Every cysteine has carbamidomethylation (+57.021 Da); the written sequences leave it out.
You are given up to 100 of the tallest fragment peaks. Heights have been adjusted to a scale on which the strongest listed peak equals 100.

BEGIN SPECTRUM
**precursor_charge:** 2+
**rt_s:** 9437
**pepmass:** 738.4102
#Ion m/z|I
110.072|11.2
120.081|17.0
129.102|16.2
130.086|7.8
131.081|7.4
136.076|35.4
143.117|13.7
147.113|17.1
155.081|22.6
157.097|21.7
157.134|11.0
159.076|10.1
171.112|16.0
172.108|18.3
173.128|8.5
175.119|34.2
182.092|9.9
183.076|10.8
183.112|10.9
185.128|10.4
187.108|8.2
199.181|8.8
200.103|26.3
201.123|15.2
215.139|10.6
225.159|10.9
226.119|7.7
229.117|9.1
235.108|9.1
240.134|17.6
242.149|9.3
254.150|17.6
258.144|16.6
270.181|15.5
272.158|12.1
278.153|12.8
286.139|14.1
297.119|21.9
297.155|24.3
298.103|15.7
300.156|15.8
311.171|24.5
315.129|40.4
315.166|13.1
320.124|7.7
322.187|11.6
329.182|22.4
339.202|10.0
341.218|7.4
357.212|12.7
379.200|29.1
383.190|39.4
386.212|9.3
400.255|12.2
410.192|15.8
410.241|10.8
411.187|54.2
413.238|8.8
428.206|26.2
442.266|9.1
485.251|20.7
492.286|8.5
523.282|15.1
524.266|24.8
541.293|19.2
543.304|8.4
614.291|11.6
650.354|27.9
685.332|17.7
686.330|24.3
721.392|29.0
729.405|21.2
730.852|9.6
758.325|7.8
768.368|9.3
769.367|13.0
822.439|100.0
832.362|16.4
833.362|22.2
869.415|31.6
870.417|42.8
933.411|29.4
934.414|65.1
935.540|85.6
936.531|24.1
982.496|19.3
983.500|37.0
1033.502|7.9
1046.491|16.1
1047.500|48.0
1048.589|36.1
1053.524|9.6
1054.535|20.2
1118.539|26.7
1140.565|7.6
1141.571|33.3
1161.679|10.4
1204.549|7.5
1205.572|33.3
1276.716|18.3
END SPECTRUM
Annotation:
mz,ion
147.113,y1 +K
278.153,y2 +M
379.200,y3 +T
492.286,y4 +I
650.354,y6 +GT
721.392,y7 +A
822.439,y8 +T
1161.679,y11 +LLI
1276.716,y12 +D
200.103,b2 +QA
315.129,b3 +D
541.293,b5 +LL
129.102,y1-H2O
130.086,y1-NH3
182.092,b2-H2O
183.076,b2-NH3
297.119,b3-H2O
298.103,b3-NH3
411.187,b4-NH3
523.282,b5-H2O
524.266,b5-NH3
172.108,a2
729.405,parent-H2O(2+)
254.150,int GTI-H2O
272.158,int GTI
300.156,int ADL
413.238,int ADLL
Proposed sequence: QADLLITAGTITMK 0.95
Chemical formula: C64H114N16O21S; Precursor mass error: -0.5 ppm; Intensity explained: 31%; Backbone bonds with an ion: 10 of 13; Protein: NAD(P)H-quinone oxidoreductase subunit K (ndhK, K9VHM6); Protein positions: 84-97; Order taken from the database: Q1-A2, G9-T10

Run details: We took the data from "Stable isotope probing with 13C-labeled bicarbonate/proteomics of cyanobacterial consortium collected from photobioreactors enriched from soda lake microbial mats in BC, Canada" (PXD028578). Material from Phormidium sp. OSCR was analysed. The sample: material: cell pellet; treatment: 13C-bicarbonate (2% 13C); setting: stirred photobioreactor, 16:8 h light:dark. Proteins were proteolysed with trypsin. Fragmentation was carried out by HCD, with Q Exactive as the instrument.